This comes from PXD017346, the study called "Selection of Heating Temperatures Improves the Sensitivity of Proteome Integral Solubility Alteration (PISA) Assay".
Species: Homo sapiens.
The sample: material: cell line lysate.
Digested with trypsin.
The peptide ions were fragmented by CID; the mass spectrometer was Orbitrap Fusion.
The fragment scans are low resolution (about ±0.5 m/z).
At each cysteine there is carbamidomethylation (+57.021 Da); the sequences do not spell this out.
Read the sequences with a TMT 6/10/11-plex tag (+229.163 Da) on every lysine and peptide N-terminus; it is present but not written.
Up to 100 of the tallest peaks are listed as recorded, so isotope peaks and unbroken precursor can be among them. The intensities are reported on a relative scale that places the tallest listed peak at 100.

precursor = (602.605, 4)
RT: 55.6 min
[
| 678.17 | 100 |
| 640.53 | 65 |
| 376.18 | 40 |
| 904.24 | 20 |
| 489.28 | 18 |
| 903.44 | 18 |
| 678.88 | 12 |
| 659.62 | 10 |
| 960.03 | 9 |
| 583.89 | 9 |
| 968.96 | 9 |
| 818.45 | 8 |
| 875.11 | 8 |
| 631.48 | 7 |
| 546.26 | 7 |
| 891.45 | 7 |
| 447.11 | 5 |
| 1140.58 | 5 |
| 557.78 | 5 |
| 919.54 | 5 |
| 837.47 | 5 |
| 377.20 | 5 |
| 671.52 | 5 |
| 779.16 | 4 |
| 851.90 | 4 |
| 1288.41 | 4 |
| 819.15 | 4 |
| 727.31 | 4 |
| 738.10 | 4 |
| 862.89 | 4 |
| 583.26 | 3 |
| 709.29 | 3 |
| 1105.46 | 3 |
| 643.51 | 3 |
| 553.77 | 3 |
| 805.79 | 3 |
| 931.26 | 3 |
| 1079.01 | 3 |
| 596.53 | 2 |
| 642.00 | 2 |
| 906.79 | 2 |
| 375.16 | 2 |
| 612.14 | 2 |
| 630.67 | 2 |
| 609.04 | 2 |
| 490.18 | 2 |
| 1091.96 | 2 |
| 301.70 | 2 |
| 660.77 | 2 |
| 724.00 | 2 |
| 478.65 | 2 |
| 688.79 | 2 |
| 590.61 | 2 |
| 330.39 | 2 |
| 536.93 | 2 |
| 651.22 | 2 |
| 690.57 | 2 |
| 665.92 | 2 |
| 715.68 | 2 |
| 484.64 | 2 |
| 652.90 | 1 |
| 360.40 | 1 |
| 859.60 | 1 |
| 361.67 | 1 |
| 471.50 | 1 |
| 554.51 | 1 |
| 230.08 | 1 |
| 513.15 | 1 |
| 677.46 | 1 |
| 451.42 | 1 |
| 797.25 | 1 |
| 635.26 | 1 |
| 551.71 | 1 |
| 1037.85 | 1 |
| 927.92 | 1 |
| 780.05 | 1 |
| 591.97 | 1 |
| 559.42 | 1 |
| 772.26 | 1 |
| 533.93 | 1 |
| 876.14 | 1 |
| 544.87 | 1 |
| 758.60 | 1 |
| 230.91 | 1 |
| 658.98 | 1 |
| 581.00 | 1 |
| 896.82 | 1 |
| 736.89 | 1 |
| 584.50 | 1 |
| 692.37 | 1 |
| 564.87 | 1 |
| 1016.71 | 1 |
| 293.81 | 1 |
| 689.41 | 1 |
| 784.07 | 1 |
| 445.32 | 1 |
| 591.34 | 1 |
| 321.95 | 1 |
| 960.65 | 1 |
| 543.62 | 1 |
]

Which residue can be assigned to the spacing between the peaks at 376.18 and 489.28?
Peak-to-peak difference 113.10; matches leucine or isoleucine (L/I), residue mass 113.08.

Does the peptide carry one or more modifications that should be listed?
No, none.

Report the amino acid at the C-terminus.
That is lysine (K).

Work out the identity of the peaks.
678.17  b11++
640.53  b10-H2O++
376.18  y1+
489.28  y2+
903.44  b16++
659.62  y4+ or y17-H2O+++
960.03  b17++
583.89  b9++
818.45  b14++
875.11  b15++
377.20  y1+ isotope
490.18  y2+ isotope
301.70  y3++

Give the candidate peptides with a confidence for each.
{"ALSCLGPTHMGPLALGILK": "98%"}

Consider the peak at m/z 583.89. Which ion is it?
It is b9++ at m/z 583.89: the first 9 residues (ALSCLGPTH), charge 2+.